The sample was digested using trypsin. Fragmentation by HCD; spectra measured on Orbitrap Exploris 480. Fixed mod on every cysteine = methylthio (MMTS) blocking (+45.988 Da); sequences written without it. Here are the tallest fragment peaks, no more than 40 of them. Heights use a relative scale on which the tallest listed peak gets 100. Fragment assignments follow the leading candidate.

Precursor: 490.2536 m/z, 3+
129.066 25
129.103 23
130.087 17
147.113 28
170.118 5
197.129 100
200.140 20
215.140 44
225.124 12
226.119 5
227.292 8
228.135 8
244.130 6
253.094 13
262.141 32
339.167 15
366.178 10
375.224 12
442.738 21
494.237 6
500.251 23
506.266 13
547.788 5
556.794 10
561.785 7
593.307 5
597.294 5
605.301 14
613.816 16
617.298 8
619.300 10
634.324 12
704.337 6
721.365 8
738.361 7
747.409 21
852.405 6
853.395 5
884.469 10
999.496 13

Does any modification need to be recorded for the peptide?
Nope.

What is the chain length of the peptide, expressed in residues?
Residue count: 12.

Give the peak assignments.
* 215.140 = a2
* 262.141 = y2
* 147.113 = y1
* 129.103 = y1-H2O
* 500.251 = y8²⁺
* 442.738 = y7²⁺
* 747.409 = y6
* 200.140 = int IN-CO
* 130.087 = y1-NH3
* 613.816 = y10²⁺
* 339.167 = b3-H2O
* 605.301 = y10-NH3²⁺
* 506.266 = y4
* 999.496 = y8
* 253.094 = int DH
* 634.324 = y5
* 225.124 = b2-H2O
* 375.224 = y3
* 884.469 = y7
* 556.794 = y9²⁺
* 366.178 = int LDH
* 228.135 = int IN
* 617.298 = y5-NH3
* 494.237 = int DHLQ
* 244.130 = y2-H2O
* 704.337 = b6-H2O
* 547.788 = y9-H2O²⁺

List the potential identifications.
EINLDHLQMLDK
ID confidence: almost certain, 99%
Not ruled out: none

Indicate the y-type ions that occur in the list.
y1, y2, y3, y4, y5, y6, y7, y8, y9 and y10.

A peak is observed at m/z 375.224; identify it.
The ion observed at m/z 375.224 is y3. It represents the last 3 residues (LDK), charge 1+.

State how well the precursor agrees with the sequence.
Calc. m/z 490.2537, error -0.1 ppm.

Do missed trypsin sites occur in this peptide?
Missed cleavages: none.